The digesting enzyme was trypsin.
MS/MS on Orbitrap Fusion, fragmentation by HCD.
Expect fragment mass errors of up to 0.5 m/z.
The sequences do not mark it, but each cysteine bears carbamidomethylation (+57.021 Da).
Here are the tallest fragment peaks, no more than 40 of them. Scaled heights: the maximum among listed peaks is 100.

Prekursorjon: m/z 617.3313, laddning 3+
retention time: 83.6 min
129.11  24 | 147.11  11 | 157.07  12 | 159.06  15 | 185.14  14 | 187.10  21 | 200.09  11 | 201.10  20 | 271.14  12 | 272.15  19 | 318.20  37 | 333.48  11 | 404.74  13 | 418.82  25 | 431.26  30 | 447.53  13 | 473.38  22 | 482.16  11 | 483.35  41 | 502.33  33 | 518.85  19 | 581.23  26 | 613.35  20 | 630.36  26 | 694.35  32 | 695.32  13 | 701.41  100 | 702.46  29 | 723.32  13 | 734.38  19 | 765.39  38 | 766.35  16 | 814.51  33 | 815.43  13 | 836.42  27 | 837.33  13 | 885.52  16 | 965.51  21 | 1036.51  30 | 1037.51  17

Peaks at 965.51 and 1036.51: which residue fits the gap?
Gap: 71.00 | Match: alanine (A) | Residue mass: 71.04

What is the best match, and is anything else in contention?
{"ASHEGVIAAEAIAQALGNK": 0.99}

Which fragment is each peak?
y1-H2O	129.11
y1	147.11
b2	159.06
y3	318.20
b9++	418.82
y4	431.26
b5	482.16
b10++	483.35
y5	502.33
b11++	518.85
b6	581.23
y6-NH3	613.35
y6	630.36
b7	694.35
b7 13C	695.32
y7	701.41
y7 13C	702.46
b8	765.39
b8 13C	766.35
y8	814.51
y8 13C	815.43
b9	836.42
b9 13C	837.33
y9	885.52
b10	965.51
b11	1036.51
b11 13C	1037.51